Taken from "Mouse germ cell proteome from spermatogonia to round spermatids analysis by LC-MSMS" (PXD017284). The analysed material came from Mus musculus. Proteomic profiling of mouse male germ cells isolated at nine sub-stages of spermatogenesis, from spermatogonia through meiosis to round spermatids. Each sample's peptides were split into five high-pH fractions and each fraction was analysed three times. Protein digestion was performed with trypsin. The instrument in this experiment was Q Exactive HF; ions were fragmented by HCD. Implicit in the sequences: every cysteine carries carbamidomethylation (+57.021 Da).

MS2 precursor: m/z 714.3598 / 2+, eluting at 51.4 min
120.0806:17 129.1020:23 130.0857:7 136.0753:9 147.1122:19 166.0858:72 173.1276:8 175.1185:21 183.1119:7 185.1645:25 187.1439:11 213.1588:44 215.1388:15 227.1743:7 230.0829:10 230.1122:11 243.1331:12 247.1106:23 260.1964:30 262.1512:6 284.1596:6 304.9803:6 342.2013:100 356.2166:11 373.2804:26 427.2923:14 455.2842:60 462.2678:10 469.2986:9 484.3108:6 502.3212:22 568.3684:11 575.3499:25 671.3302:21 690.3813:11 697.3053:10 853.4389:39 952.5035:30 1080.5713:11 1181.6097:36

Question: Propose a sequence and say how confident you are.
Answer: VM(+15.99)TQVYDLSISR
Estimated confidence: confident, 99%
Could also be: none

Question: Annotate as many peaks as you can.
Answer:
| m/z | ion |
|---|---|
| 175.1185 | y(1) |
| 262.1512 | y(2) |
| 462.2678 | y(4) |
| 575.3499 | y(5) |
| 690.3813 | y(6) |
| 853.4389 | y(7) |
| 952.5035 | y(8) |
| 1080.5713 | y(9) |
| 1181.6097 | y(10) |
| 247.1106 | b(2) |
| 183.1119 | b(2)-CH4SO |
| 284.1596 | b(3)-CH4SO |
| 136.0753 | Y immonium |

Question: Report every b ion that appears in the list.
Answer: b2.

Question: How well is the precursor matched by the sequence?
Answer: The expected m/z is 714.3636, making the error -5.3 ppm.

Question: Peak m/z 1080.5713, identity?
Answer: The m/z 1080.5713 peak is y(9), meaning the last 9 residues (QVYDLSISR), charge 1+.